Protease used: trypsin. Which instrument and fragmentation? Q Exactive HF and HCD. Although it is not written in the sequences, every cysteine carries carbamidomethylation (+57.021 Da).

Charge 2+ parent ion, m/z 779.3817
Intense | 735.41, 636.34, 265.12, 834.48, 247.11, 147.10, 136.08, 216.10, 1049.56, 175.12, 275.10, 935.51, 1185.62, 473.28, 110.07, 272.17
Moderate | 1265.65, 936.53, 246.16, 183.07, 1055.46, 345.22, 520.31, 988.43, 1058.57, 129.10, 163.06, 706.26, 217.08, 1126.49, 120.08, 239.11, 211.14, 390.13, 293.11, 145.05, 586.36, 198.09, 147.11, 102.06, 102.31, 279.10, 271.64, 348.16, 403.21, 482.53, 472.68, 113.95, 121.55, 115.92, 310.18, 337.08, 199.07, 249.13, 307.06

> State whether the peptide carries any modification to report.
No, nothing to report.

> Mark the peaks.
y1	175.12
y2	246.16
y3	345.22
y4	473.28
y5	636.34
y6	735.41
y7	834.48
y11	1265.65
b2	293.11
b2-H2O	275.10
b3-H2O	390.13
a1	102.06
a2	265.12
TN-H2O internal	198.09
DT-H2O internal	199.07
TN internal	216.10
DT internal	217.08
YD internal	279.10
imm(Y)	136.08

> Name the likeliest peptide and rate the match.
EYDTNTVVYQVAR
How sure: very high, 99%
Other candidates: none

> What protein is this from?
GMP phosphodiesterase delta subunit domain-containing protein (CHLRE_07g356400v5, A8JFW5), residues 39 to 51.